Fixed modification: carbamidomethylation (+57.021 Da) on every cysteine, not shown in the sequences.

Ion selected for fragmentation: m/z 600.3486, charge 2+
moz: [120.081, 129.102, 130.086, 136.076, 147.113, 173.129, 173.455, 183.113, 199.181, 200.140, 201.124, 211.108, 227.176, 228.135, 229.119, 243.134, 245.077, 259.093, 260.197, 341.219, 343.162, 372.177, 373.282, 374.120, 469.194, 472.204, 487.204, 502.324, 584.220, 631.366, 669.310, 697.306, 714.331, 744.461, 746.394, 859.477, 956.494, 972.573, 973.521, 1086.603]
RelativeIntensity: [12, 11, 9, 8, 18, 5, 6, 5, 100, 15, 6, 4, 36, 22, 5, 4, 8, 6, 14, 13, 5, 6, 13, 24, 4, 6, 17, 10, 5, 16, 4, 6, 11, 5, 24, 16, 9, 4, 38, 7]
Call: LLNLDEELLK, 99%
Molecular formula: C54H94N12O18
Calculated monoisotopic mass: 1198.6809 Da
Precursor mass error: +1.5 ppm
Matched intensity: 85%
Protein's organism: Fusobacterium nucleatum
Peak identities: [(199.181, "a2+"), (973.521, "y8+"), (227.176, "b2+"), (374.120, "int(DEE)"), (746.394, "y6+"), (228.135, "int(LN)"), (147.113, "y1+"), (487.204, "int(LDEE)"), (631.366, "y5+"), (859.477, "y7+"), (200.140, "int(LN-CO)"), (260.197, "y2+"), (341.219, "b3+"), (373.282, "y3+"), (129.102, "y1-H2O+"), (502.324, "y4+"), (956.494, "y8-NH3+"), (130.086, "y1-NH3+"), (245.077, "int(DE)"), (1086.603, "y9+"), (201.124, "int(LD-CO)"), (472.204, "int(NLDE)"), (259.093, "int(EE)"), (372.177, "int(EEL)"), (229.119, "int(LD)"), (343.162, "int(NLD)"), (243.134, "int(EL)")]

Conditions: Origin (species): Fusobacterium nucleatum subsp. nucleatum ATCC 23726. Conditions of this sample: strain: ATCC 23726; material: cells; genome: NZ_CP028109.1. Peptides were generated by digestion with trypsin. Fragmentation by HCD; spectra measured on Orbitrap Fusion.